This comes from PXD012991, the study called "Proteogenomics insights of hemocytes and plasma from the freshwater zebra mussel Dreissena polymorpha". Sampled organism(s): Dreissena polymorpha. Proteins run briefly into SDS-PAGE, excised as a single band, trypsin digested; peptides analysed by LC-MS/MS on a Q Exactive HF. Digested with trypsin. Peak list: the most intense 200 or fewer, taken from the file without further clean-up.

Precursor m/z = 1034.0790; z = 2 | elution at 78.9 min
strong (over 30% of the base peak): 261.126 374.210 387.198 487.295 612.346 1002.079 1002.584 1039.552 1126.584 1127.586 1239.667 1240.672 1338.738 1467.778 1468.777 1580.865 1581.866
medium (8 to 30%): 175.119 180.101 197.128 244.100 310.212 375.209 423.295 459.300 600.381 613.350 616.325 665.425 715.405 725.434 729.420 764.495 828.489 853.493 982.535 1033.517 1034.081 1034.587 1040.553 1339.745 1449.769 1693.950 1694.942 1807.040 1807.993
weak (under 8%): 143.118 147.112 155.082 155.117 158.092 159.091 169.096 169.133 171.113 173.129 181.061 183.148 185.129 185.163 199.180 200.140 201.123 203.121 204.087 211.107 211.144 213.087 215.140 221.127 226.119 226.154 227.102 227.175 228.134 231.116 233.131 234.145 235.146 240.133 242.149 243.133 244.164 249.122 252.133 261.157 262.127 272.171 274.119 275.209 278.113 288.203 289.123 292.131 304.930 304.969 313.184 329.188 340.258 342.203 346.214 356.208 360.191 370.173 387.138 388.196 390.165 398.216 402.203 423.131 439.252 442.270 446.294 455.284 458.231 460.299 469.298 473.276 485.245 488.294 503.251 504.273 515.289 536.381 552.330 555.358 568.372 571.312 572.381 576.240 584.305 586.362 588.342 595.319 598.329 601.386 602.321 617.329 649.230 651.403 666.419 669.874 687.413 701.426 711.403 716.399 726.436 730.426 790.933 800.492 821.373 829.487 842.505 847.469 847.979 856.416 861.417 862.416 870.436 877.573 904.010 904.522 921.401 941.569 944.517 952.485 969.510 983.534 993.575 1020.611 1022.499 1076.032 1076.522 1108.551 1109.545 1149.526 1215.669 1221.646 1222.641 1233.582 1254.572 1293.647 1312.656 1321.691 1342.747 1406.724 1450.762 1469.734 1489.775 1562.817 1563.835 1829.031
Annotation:
158.092,y1-17
173.129,int(IS-28)
175.119,y1
183.148,int(LP-28)
197.128,b2-64
199.180,int(LL-28)
201.123,int(IS)
211.144,int(LP)
213.087,int(PD)
215.140,int(LE-28)
226.154,int(PK)
227.175,int(LL)
233.131,a2
242.149,int(QL)
243.133,int(LE)
261.126,b2
262.127,b2 isotope
310.212,b3-64
340.258,int(LLL)
342.203,int(LEV)
346.214,a3
370.173,y3-17
374.210,b3
387.198,y3
423.295,b4-64
455.284,int(LLEV)
459.300,a4
460.299,a4 isotope
469.298,int(LLLE)
487.295,b4
488.294,b4 isotope
515.289,y4
536.381,b5-64
572.381,a5
595.319,y5-17
600.381,b5
601.386,b5 isotope
612.346,y5
613.350,y5 isotope
665.425,b6-64
669.874,y12^2
701.426,a6
711.403,b6-18
725.434,y6
726.436,y6 isotope
729.420,b6
730.426,b6 isotope
764.495,b7-64
790.933,y14^2
800.492,a7
828.489,b7
829.487,b7 isotope
847.469,y15^2
853.493,y7
877.573,b8-64
904.010,y16^2
941.569,b8
982.535,y8
983.534,y8 isotope
1002.079,prec-64^2
1002.584,prec-64^2 isotope
1034.081,prec^2
1034.587,prec^2 isotope
1039.552,y9
1040.553,y9 isotope
1109.545,y10-17
1126.584,y10
1127.586,y10 isotope
1221.646,y11-18
1222.641,y11-17
1239.667,y11
1240.672,y11 isotope
1338.738,y12
1339.745,y12 isotope
1449.769,y13-18
1450.762,y13-18 isotope
1467.778,y13
1468.777,y13 isotope
1563.835,y14-17
1580.865,y14
1581.866,y14 isotope
1693.950,y15
1694.942,y15 isotope
1807.040,y16
1829.031,b17-64
Peptide call: LM[Oxidation]LLLEVISGEQLPKPDR (high, 99%)
Calculated monoisotopic mass: 2066.1446 Da | Mass error: -0.5 ppm | Bonds covered: 15 of 17 | Order not fixed by the main ion series: L1-M2, P16-D17